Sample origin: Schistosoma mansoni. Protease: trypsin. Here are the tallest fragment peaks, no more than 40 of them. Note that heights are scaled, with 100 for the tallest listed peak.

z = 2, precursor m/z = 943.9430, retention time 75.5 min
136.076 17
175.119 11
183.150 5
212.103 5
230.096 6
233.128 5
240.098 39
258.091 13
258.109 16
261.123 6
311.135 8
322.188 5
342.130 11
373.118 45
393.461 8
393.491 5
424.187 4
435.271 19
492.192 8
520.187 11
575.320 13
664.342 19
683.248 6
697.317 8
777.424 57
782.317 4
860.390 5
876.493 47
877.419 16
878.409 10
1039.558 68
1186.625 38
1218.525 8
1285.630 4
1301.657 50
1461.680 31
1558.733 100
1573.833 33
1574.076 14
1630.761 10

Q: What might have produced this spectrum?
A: EQAPC(cam)DFYVLNDIFR
Estimated probability: 99%

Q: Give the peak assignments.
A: 136.08: imm(Y) | 175.12: y1 | 230.10: PC(cam)-CO internal | 240.10: b2-H2O | 258.09: PC(cam) internal | 258.11: b2 | 311.14: b3-H2O | 322.19: y2 | 373.12: PC(cam)D internal | 435.27: y3 | 520.19: PC(cam)DF internal | 664.34: y5 | 683.25: b6-H2O | 777.42: y6 | 782.32: PC(cam)DFYV internal | 876.49: y7 | 1039.56: y8 | 1186.63: y9 | 1301.66: y10 | 1461.68: y11 | 1558.73: y12